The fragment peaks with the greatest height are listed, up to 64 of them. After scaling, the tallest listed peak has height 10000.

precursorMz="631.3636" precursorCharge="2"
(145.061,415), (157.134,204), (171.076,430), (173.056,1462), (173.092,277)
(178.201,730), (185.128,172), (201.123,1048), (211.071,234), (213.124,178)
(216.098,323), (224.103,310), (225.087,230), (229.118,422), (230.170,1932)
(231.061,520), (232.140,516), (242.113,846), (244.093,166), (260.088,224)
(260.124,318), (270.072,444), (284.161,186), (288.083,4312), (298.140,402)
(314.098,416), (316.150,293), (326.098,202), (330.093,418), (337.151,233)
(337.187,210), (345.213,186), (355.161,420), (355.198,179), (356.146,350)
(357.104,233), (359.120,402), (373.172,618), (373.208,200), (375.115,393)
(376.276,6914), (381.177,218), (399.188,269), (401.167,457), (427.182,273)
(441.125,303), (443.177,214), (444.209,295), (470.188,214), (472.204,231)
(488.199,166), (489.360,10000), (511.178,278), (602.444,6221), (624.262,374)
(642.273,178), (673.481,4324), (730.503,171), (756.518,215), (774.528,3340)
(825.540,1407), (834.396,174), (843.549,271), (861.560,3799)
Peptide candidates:
#1 GDDLSTAILK[TMT6plex], probability 0.99
Mods: a TMT 6/10/11-plex tag on K10
Elemental formula: C52[13C]4H97N12[15N]O19
Error: -0.1 ppm
Intensity explained: 82%
From protein: Transitional endoplasmic reticulum ATPase (Vcp, Q01853)
Protein positions: 9-18
Taxon: Mus musculus
Precursor neutral mass: 1260.713 Da
Stretches of unproven order: G1-D2
Annotated peaks:
(145.061,415) <a2>, (157.134,204) <internal AI-CO>, (171.076,430) <n/a>, (173.056,1462) <b2>, (173.092,277) <internal TA>
(178.201,730) <n/a>, (185.128,172) <internal AI>, (201.123,1048) <internal LS>, (211.071,234) <n/a>, (213.124,178) <n/a>
(216.098,323) <n/a>, (224.103,310) <n/a>, (225.087,230) <n/a>, (229.118,422) <internal DL>, (230.170,1932) <intact tag>
(231.061,520) <internal DD>, (232.140,516) <n/a>, (242.113,846) <internal STA-H2O>, (244.093,166) <n/a>, (260.088,224) <a3>
(260.124,318) <internal STA>, (270.072,444) <b3-H2O>, (284.161,186) <n/a>, (288.083,4312) <b3>, (298.140,402) <internal DLS-H2O>
(314.098,416) <n/a>, (316.150,293) <internal DLS>, (326.098,202) <n/a>, (330.093,418) <n/a>, (337.151,233) <n/a>
(337.187,210) <n/a>, (345.213,186) <n/a>, (355.161,420) <n/a>, (355.198,179) <n/a>, (356.146,350) <n/a>
(357.104,233) <n/a>, (359.120,402) <n/a>, (373.172,618) <a4>, (373.208,200) <internal LSTA>, (375.115,393) <n/a>
(376.276,6914) <y1>, (381.177,218) <n/a>, (399.188,269) <n/a>, (401.167,457) <b4>, (427.182,273) <n/a>
(441.125,303) <n/a>, (443.177,214) <n/a>, (444.209,295) <n/a>, (470.188,214) <b5-H2O>, (472.204,231) <n/a>
(488.199,166) <b5>, (489.360,10000) <y2>, (511.178,278) <n/a>, (602.444,6221) <y3>, (624.262,374) <n/a>
(642.273,178) <b7-H2O>, (673.481,4324) <y4>, (730.503,171) <n/a>, (756.518,215) <y5-H2O>, (774.528,3340) <y5>
(825.540,1407) <n/a>, (834.396,174) <n/a>, (843.549,271) <y6-H2O>, (861.560,3799) <y6>

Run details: Sample organism: Mus musculus. The sample: run type: fraction series; material: liver; genotype: Hlcs floxed; time: 24 h fasted; tmt mix: eGFP-injected control and iCre-injected Hlcs liver knockout; fraction: 19. Proteins were subjected to digestion with trypsin. Recorded with HCD fragmentation (instrument: Orbitrap Fusion Lumos).